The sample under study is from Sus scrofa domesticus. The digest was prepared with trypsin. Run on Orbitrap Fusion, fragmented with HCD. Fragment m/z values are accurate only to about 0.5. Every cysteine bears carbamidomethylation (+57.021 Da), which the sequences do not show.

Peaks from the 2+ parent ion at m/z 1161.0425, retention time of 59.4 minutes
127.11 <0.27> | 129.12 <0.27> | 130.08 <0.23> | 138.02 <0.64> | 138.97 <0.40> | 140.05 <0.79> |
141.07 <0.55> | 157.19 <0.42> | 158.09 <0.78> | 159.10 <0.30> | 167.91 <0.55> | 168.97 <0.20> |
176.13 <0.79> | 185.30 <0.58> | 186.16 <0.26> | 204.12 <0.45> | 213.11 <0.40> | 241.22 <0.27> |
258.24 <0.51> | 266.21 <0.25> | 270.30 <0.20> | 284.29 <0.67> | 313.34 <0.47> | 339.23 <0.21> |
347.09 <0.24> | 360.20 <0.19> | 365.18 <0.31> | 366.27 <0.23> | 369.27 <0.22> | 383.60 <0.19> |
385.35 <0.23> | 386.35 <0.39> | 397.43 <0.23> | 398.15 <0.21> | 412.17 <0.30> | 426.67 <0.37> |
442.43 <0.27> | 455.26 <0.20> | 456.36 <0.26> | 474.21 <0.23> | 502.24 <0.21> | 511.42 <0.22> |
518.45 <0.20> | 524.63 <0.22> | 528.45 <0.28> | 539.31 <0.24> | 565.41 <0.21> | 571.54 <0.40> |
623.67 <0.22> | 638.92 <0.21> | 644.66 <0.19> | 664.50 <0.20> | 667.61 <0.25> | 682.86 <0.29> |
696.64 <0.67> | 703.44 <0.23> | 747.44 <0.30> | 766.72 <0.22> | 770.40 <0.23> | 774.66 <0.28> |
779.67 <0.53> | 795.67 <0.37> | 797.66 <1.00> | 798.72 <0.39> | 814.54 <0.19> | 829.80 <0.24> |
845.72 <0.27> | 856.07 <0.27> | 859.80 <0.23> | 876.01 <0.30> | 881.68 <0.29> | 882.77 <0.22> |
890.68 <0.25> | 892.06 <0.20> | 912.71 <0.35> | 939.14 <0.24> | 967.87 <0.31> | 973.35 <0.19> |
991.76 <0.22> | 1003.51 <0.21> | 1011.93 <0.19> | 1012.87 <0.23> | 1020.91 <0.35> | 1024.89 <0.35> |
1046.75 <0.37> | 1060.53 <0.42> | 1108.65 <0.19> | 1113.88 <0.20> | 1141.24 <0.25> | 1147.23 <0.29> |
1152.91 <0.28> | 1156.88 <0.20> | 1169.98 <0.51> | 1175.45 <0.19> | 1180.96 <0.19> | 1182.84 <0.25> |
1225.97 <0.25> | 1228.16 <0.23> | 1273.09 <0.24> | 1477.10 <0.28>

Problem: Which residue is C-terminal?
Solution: That is lysine (K).

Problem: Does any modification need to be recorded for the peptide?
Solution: Negative.

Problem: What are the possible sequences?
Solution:
1. AIQEENCCFGTVDTWLLHK [high]

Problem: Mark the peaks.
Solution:
- y6, 797.66
- y2, 284.29
- y5, 696.64
- b2, 185.30
- y10, 1169.98
- b3, 313.34
- a2, 157.19
- b5, 571.54
- y6+i, 798.72
- y7, 912.71
- y14^2, 876.01
- b4, 442.43
- y3, 397.43